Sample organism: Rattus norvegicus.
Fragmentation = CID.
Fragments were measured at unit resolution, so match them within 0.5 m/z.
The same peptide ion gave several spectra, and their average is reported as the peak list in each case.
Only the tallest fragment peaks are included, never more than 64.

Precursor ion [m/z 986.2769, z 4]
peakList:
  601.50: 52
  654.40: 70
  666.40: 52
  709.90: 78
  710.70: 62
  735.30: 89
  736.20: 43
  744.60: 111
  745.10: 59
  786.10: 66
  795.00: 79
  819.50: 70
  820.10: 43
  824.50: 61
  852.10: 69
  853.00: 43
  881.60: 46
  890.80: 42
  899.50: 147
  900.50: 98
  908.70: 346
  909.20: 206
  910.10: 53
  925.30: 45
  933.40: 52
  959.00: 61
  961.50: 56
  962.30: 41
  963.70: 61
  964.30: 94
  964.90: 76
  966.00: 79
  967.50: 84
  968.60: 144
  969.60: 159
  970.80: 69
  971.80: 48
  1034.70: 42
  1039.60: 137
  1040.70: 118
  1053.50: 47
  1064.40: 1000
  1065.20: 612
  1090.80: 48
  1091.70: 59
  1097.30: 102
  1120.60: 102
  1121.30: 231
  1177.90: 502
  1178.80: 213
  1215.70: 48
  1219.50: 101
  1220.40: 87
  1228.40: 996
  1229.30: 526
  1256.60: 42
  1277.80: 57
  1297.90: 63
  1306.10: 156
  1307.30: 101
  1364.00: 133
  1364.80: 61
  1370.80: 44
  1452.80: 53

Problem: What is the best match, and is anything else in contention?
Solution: KVAGAGAVGLGGDYDGVTNLPVGLEDVSKYPDLIAELLR, 98%

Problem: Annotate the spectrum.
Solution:
| m/z | ion |
|---|---|
| 1064.40 | y19++ |
| 1228.40 | y22++ |
| 1177.90 | y21++ |
| 908.70 | b20++ |
| 1306.10 | y24++ |
| 899.50 | b20-H2O++ |
| 968.60 | b30+++ |
| 1039.60 | y9 |
| 1364.00 | y25++ |
| 744.60 | b17++ |
| 1120.60 | y20++ |
| 1097.30 | y31+++ |
| 654.40 | b8 |
| 824.50 | b10 |
| 1091.70 | b24++ |
| 1277.80 | y23++ |
| 601.50 | y5 |
| 1053.50 | b13 |
| 881.60 | b11 |

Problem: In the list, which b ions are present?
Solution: b8, b10, b11, b13, b17, b20, b24 and b30.

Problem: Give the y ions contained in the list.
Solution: y5, y9, y19, y20, y21, y22, y23, y24, y25 and y31.